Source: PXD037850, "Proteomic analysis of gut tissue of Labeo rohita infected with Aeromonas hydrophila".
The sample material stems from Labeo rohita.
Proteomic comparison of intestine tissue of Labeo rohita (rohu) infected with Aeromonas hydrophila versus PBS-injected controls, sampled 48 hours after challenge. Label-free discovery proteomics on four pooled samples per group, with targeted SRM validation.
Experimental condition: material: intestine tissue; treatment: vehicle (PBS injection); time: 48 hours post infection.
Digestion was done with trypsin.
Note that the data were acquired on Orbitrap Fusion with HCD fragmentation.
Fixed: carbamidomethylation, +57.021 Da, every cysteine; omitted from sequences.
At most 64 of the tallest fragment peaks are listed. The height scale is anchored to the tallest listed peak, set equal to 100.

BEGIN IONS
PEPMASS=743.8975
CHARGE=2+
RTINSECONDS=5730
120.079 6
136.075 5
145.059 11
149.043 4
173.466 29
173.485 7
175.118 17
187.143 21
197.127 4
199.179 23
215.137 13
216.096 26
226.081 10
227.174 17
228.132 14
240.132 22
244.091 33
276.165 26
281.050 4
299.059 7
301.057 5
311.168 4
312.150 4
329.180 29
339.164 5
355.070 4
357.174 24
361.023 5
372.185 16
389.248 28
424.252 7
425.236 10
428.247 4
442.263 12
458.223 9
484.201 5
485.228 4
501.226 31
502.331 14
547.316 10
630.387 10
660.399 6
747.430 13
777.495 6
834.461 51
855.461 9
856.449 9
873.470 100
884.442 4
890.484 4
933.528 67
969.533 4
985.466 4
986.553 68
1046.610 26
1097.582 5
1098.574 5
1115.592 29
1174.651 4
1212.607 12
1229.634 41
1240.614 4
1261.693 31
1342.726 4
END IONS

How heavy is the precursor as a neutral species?
1485.780 Da, found by subtracting 1.00728 from the m/z and multiplying the difference by 2.

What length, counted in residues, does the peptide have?
12 residues.

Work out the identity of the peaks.
145.059 b1, 175.118 y1, 187.143 internal-LT-CO, 197.127 internal-LT-H2O, 199.179 internal-IL-CO, 215.137 internal-LT, 216.096 internal-NE-CO, 226.081 internal-NE-H2O, 227.174 internal-IL, 228.132 internal-IN, 240.132 b2-H2O, 244.091 internal-NE, 276.165 y2, 339.164 internal-INE-H2O, 357.174 internal-INE, 372.185 b3, 389.248 y3, 484.201 b4-NH3, 501.226 b4, 502.331 y4, 630.387 y5, 855.461 y7-H2O, 856.449 y7-NH3, 873.470 y7, 969.533 y8-NH3, 986.553 y8, 1097.582 y9-H2O, 1098.574 y9-NH3, 1115.592 y9, 1212.607 y10-NH3, 1229.634 y10, 1342.726 y11

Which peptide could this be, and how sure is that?
[Carbamyl]-TINEIENQILTR - 0.90

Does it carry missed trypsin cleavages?
No missed cleavages.

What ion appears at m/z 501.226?
Identity of m/z 501.226: b4 - the first 4 residues (TINE), charge 1+.